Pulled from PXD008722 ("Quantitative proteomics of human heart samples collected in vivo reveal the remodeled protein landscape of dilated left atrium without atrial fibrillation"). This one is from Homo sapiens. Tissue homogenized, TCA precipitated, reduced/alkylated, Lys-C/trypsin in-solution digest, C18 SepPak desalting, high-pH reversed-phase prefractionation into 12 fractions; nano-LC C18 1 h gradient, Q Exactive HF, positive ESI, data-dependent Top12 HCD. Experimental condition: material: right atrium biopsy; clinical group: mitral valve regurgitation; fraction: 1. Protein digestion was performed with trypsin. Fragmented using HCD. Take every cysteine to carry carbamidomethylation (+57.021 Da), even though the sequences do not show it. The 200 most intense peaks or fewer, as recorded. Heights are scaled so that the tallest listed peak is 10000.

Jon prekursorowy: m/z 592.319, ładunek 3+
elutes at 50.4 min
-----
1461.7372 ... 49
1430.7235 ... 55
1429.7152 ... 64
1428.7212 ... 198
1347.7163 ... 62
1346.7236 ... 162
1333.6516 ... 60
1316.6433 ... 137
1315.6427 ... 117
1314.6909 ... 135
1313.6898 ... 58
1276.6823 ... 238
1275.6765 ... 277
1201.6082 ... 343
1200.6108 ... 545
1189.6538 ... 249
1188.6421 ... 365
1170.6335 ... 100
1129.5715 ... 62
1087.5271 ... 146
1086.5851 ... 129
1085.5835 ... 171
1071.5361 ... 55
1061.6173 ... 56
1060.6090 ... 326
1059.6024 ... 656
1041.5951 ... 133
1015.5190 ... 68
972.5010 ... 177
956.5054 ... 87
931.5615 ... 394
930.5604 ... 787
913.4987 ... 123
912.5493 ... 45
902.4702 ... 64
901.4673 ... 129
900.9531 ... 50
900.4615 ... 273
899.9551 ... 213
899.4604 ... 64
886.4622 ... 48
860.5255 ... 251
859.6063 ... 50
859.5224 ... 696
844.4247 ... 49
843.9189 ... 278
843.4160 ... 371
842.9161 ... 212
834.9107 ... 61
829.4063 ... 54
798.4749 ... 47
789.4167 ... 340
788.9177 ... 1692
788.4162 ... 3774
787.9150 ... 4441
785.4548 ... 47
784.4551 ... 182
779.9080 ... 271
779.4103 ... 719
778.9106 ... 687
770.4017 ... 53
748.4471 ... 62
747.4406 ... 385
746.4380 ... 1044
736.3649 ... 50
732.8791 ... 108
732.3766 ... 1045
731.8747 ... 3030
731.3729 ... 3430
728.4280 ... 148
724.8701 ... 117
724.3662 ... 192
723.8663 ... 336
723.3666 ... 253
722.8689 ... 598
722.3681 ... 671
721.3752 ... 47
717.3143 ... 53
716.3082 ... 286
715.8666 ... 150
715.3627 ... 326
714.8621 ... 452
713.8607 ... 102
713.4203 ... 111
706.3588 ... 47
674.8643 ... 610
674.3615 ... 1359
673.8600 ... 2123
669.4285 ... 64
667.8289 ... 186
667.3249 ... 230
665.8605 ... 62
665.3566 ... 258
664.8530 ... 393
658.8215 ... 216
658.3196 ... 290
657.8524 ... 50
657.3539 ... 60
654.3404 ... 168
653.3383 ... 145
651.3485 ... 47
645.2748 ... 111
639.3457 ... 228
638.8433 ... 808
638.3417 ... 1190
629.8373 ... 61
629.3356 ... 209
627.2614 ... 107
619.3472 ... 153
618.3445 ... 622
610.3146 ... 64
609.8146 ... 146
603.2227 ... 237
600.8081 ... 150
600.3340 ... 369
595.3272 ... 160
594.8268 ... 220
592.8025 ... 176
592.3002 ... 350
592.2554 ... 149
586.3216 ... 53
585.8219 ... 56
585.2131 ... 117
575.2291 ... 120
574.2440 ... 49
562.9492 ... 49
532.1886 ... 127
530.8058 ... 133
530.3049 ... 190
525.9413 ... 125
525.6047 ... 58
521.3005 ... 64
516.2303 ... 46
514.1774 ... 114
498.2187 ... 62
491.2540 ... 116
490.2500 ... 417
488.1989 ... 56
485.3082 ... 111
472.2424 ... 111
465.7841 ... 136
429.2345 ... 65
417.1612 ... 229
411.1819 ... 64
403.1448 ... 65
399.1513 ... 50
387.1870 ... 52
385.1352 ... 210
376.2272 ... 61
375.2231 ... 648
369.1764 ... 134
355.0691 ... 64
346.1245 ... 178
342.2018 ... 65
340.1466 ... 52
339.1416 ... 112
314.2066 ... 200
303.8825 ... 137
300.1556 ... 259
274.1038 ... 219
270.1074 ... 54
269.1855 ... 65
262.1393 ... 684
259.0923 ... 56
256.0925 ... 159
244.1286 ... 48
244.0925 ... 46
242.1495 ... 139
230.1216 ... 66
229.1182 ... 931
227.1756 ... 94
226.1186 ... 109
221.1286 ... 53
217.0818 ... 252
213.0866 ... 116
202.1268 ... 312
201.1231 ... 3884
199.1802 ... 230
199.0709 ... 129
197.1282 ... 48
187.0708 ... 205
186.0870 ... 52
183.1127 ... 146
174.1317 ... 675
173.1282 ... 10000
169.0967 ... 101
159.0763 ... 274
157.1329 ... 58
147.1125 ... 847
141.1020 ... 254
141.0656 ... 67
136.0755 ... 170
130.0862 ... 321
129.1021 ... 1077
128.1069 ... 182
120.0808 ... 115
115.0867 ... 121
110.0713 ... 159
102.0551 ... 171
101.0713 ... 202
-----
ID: SLLDASEEAIKKDLDK
P(correct): 0.99
Alternative assignments: -
Share of listed intensity explained: 82%
Observed mass: 1773.935 Da
Peak identities:
173.1282: a(2)
787.9150: y(14)²⁺
201.1231: b(2)
788.4162: y(14)²⁺ 13C
731.3729: y(13)²⁺
731.8747: y(13)²⁺ 13C
673.8600: y(12)²⁺
788.9177: y(14)²⁺ 13C2
674.3615: y(12)²⁺ 13C
638.3417: y(11)²⁺
129.1021: y(1)-H2O
732.3766: y(13)²⁺ 13C2
746.4380: y(6)
229.1182: int. LD
147.1125: y(1)
638.8433: y(11)²⁺ 13C
930.5604: y(8)
779.4103: y(14)-H2O²⁺ 13C
859.5224: y(7)
778.9106: y(14)-H2O²⁺
262.1393: y(2)
174.1317: a(2) 13C
722.3681: y(13)-H2O²⁺
1059.6024: y(9)
375.2231: y(3)
618.3445: y(5)
674.8643: y(12)²⁺ 13C2
722.8689: y(13)-H2O²⁺ 13C
490.2500: y(4)
931.5615: y(8) 13C
664.8530: y(12)-H2O²⁺
747.4406: y(6) 13C
600.3340: y(5)-H2O
1188.6421: y(10)
789.4167: y(14)²⁺ 13C3
723.8663: y(13)-H2O²⁺ 13C3
1060.6090: y(9) 13C
130.0862: y(1)-NH3
202.1268: b(2) 13C
1275.6765: y(11)
159.0763: int. AS
779.9080: y(14)-H2O²⁺ 13C2
300.1556: int. LDA
665.3566: y(12)-H2O²⁺ 13C
723.3666: y(13)-H2O²⁺ 13C2
217.0818: int. SE
860.5255: y(7) 13C
1189.6538: y(10) 13C
1276.6823: y(11) 13C
199.1802: int. LL-CO
417.1612: int. ASEE
639.3457: y(11)²⁺ 13C2
594.8268: y(10)²⁺
274.1038: int. DAS
629.3356: y(11)-H2O²⁺
187.0708: int. DA
314.2066: b(3)
530.3049: y(9)²⁺
346.1245: int. SEE
102.0551: immonium E
1346.7236: y(12)
595.3272: y(10)²⁺ 13C
256.0925: int. DAS-H2O
619.3472: y(5) 13C
728.4280: y(6)-H2O
183.1127: b(2)-H2O
465.7841: y(8)²⁺
530.8058: y(9)²⁺ 13C
1041.5951: y(9)-H2O
199.0709: int. SE-H2O
491.2540: y(4) 13C
472.2424: y(4)-H2O
485.3082: int. IKKD
732.8791: y(13)²⁺ 13C3
1170.6335: y(10)-H2O
227.1756: int. LL
141.0656: int. AS-H2O
230.1216: int. LD 13C
403.1448: int. DASE
429.2345: b(4)
342.2018: int. LLD
521.3005: y(9)-H2O²⁺
665.8605: y(12)-H2O²⁺ 13C2
1347.7163: y(12) 13C
748.4471: y(6) 13C2
629.8373: y(11)-H2O²⁺ 13C
376.2272: y(3) 13C
1061.6173: y(9) 13C2
259.0923: int. EE
585.8219: y(10)-H2O²⁺
586.3216: y(10)-H2O²⁺ 13C
387.1870: int. LDAS
1461.7372: y(13)
244.1286: y(2)-H2O
912.5493: y(8)-H2O